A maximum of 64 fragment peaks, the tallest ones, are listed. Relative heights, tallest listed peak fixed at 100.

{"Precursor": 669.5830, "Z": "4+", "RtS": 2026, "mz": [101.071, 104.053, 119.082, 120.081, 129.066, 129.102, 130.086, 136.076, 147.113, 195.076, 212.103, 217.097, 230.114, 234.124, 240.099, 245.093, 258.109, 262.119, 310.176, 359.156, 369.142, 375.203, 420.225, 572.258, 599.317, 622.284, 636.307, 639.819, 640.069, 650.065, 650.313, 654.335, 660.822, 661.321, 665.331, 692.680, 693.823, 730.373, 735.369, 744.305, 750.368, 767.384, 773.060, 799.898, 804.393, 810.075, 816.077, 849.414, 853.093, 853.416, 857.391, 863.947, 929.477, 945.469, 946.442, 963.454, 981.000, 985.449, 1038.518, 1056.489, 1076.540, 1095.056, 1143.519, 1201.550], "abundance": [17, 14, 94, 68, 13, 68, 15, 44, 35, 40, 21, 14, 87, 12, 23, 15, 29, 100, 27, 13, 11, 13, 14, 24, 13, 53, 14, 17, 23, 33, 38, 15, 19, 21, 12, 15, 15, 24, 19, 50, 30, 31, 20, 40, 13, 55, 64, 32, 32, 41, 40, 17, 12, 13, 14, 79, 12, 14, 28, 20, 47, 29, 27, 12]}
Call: TQEQLDAYKVIDKSAQLGDMMYK - confident, 99%
Precursor mass error: +1.7 ppm
Bond coverage: 19 of 22
From protein: TonB-dependent receptor plug (Celly_2491, F0RI27)
Residues: 826-848
Neutral mass: 2674.303 Da
Assigned peaks: Imm-Q 101.071 | Imm-M 104.053 | y(1)-18 129.102 | y(1)-17 130.086 | Imm-Y 136.076 | y(1) 147.113 | b(2)-18 212.103 | b(2) 230.114 | internal-QE-18 240.099 | internal-QE 258.109 | y(2) 310.176 | b(3) 359.156 | y(4) 572.258 | y(11)^2 636.307 | y(17)^3 654.335 | prec-17^4 665.331 | y(18)^3 692.680 | y(12)^2 693.823 | y(19)^3 730.373 | y(6) 744.305 | y(13)^2 750.368 | y(20)^3 773.060 | y(14)^2 799.898 | y(21)^3 816.077 | y(7) 857.391 | y(15)^2 863.947 | y(16)^2 945.469 | y(17)^2 981.000 | y(8) 985.449 | y(18)^2 1038.518 | y(9) 1056.489 | y(19)^2 1095.056 | y(10) 1143.519

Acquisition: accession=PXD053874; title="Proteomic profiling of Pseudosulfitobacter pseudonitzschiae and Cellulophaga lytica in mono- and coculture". Species in the dataset: Cellulophaga lytica and Pseudosulfitobacter pseudonitzschiae. Recorded for this sample: material: cells from agar colonies; medium: RMAR agar (1.2% agar). Protease for the digest: trypsin. How were the spectra acquired? On Orbitrap Exploris 480, using HCD.